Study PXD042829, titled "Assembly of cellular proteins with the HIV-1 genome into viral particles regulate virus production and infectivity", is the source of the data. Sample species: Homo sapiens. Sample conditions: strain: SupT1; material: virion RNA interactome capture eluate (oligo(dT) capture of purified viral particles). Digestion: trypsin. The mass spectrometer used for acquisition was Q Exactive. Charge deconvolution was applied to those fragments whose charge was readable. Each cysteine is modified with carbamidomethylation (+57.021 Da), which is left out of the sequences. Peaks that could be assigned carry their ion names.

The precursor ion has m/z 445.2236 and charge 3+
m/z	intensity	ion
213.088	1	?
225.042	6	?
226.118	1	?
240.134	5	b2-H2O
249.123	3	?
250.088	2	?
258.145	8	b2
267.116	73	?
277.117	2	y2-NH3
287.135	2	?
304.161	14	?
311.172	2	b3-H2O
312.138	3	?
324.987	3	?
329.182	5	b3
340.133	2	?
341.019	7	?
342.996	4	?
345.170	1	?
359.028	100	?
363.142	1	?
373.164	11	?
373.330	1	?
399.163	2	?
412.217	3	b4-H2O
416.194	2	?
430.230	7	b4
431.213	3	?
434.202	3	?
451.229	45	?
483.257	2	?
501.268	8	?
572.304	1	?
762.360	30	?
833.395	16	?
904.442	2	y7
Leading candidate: EKATGRYYAM[Oxidation]K, probability 0.90
Monoisotopic mass: 1332.6496 Da | Intensity explained: 9% | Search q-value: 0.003 | Measured neutral mass: 1332.649 Da | Residues the ladder does not order: E1-K2, G5-K11